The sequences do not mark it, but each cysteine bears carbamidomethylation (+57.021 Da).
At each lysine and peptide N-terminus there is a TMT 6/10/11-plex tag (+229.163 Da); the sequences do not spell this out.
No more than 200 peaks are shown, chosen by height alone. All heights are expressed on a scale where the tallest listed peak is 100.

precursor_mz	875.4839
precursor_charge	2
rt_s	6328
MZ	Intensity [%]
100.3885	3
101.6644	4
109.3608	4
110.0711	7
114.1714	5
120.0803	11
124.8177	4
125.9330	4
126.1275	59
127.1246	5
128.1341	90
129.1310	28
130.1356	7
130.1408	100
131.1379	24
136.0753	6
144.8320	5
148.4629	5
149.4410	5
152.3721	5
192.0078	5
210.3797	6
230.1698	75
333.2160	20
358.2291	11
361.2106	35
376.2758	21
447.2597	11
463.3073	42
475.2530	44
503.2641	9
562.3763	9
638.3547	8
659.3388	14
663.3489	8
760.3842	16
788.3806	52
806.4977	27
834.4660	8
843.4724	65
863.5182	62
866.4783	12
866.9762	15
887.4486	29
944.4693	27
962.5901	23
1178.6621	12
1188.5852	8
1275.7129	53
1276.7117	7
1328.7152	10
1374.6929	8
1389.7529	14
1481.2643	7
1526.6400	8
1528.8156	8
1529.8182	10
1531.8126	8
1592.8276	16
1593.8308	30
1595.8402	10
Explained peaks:
  120.0803 F immonium
  126.1275 reporter ion
  127.1246 reporter ion
  128.1341 reporter ion
  129.1310 reporter ion
  130.1356 reporter ion
  130.1408 reporter ion
  131.1379 reporter ion
  230.1698 cleaved tag
  333.2160 a1
  361.2106 b1
  376.2758 y1
  447.2597 a2
  463.3073 y2
  475.2530 b2
  562.3763 y3
  638.3547 y10^2
  659.3388 b4
  760.3842 a5
  788.3806 b5
  806.4977 y5
  863.5182 y6
  866.4783 precursor-18^2
  866.9762 precursor-17^2
  887.4486 b6
  944.4693 b7
  962.5901 y7
  1178.6621 y9
  1188.5852 b9
  1275.7129 y10
  1276.7117 y10 M+1
  1374.6929 b11
  1389.7529 y11
Peptide: MNPSEVGPFVSK (high)
Modifications: only the fixed ones
Elemental formula: C73[13C]8H130N16[15N]2O22S
From protein: AU RNA binding methylglutaconyl-CoA hydratase (AUH, A0ABI7WWN2)
Residues: 149-160
Organism: Felis catus
Observed mass: 1748.953 Da
Order taken from the database: P8-F9

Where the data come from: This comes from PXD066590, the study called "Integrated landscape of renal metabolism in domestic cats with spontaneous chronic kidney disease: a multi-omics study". Sample species: Felis catus. Recorded for this sample: material: kidney medulla. Proteolysis: trypsin. MS/MS acquired on Orbitrap Fusion Lumos.